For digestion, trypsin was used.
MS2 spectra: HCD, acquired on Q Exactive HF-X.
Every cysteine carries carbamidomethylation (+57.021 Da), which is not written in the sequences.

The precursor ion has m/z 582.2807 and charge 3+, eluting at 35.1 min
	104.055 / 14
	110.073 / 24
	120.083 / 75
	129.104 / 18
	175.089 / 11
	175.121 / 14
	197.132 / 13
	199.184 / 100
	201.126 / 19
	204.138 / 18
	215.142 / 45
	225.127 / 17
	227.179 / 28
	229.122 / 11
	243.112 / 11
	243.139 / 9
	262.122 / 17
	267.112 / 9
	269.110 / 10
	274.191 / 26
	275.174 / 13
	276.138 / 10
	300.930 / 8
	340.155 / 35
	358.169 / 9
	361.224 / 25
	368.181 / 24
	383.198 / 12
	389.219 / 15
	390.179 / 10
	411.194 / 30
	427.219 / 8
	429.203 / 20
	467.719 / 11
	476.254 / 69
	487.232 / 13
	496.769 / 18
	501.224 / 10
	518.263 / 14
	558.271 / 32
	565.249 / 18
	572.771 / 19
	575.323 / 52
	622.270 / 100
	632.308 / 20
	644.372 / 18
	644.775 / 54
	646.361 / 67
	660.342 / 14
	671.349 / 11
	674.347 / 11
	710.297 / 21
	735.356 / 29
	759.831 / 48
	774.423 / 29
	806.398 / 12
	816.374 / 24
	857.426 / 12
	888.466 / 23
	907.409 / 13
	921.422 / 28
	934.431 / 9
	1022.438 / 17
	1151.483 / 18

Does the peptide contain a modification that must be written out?
No, nothing to report.

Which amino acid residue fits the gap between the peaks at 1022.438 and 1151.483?
Taking the difference yields 129.045, in agreement with glutamate (E), residue mass 129.043.

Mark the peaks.
204.138 y2 +GK
275.174 y3 +A
389.219 y4 +N
518.263 y5 +E
632.308 y6 +N
907.409 y9 +GSM
1022.438 y10 +D
1151.483 y11 +E
644.775 y12^2 +H
710.297 y13^2 +M
759.831 y14^2 +V
816.374 y15^2 +I
227.179 b2 +II
129.104 y1-H2O
199.184 a2
243.112 int NAG
368.181 int VMH
104.055 M immonium
110.073 H immonium

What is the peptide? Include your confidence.
1) IIVMHEDGSMNENAGK (confident, 99%)

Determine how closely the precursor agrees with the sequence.
The theoretical m/z is 582.2713, which gives an error of +16.2 ppm.

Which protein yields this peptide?
Valine--tRNA ligase (valS, A0A291C1F8, Brochothrix thermosphacta), residues 298 to 313.

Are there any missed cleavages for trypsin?
No missed cleavages.